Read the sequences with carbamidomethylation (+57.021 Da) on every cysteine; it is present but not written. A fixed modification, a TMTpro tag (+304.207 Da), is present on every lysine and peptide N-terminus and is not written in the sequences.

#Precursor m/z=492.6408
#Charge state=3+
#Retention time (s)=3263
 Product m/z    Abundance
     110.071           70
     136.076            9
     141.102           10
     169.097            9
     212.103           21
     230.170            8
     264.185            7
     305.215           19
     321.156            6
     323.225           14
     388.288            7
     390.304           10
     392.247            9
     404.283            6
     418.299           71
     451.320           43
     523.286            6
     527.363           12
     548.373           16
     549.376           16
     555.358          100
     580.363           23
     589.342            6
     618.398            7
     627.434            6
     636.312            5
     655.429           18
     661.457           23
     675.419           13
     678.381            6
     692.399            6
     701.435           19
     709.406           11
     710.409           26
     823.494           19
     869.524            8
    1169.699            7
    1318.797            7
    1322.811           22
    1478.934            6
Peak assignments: y1 (451.320); y2 (580.363); y3 (709.406); b1 (418.299); b2 (555.358); a1 (390.304); a2 (527.363); Imm-H (110.071); cleaved tag (305.215)
Candidates:
  LHVIEEK - good, 95%
Formula: C55[13C]14H116N12[15N]4O18; Calculated monoisotopic mass: 1474.9005 Da; Precursor mass error: +0.1 ppm; Bonds covered: 5 of 6; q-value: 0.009; Organism: Rattus norvegicus; Order not shown by the fragments: V3-I4

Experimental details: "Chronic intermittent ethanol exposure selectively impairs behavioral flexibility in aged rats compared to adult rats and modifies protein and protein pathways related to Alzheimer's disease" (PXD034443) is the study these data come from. This sample is of Rattus norvegicus origin. Recorded for this sample: material: hippocampus; time: young adult (8 weeks old at start); tmt mix: ethanol gavage and water gavage rats; fraction: 4. The proteins were cleaved with trypsin. Data were collected on Q Exactive HF.